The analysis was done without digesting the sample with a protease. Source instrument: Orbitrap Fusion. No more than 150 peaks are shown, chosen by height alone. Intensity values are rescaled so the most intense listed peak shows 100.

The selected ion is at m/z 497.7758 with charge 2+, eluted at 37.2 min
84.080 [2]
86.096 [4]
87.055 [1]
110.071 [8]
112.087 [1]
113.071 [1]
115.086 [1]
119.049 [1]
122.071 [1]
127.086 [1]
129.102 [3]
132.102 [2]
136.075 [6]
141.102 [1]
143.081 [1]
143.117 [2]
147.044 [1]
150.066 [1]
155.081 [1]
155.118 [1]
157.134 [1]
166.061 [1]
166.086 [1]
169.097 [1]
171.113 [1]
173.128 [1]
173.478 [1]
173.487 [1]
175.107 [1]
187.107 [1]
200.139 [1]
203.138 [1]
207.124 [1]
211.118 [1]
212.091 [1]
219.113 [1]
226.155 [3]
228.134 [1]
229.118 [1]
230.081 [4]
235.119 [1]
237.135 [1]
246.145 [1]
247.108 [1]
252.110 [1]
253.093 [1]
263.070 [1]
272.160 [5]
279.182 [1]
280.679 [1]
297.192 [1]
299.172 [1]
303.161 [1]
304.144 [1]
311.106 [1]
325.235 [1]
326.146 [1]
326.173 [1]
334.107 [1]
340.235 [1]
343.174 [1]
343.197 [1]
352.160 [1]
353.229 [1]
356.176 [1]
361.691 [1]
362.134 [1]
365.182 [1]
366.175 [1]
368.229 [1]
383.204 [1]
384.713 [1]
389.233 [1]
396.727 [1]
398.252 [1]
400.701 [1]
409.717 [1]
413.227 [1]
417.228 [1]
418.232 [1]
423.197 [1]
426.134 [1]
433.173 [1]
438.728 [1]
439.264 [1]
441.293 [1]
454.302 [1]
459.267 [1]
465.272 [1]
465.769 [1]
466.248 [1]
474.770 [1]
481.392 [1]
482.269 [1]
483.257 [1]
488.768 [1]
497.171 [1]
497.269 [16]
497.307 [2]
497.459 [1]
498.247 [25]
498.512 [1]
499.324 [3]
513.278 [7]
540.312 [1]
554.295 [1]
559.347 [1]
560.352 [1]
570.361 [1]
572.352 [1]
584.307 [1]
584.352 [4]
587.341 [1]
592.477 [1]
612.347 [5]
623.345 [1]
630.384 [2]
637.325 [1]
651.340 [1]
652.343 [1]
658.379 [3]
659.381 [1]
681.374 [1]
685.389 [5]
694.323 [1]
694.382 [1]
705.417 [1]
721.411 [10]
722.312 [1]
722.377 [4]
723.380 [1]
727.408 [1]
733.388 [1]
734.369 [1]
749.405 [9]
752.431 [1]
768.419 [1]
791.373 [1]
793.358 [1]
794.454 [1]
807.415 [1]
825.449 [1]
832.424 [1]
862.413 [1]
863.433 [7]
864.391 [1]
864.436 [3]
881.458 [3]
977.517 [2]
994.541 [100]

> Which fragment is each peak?
994.541  parent
721.411  a7
749.405  b7
110.071  immonium H
513.278  b5
612.347  b6
86.096  immonium L/I
584.352  a6
143.117  a2
132.102  y1
229.118  y2-NH3
246.145  y2
87.055  immonium N
171.113  b2
398.252  b4
488.768  parent-H2O++
482.269  y4
228.134  y2-H2O
383.204  y3
366.175  y3-NH3
807.415  y7-NH3
343.174  ARD internal
112.087  immonium R-NH3
352.160  DVH internal

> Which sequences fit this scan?
GLARDVHNL (0.95)
Further peaks fit a co-eluting peptide: YM(+15.99)DAPKAAL (2+), giving y2 203.138, b2 311.106, b3 426.134, b4 497.171, y5 499.324, y6 570.361, y7 685.389, b7 793.358, y8 832.424, b8 864.391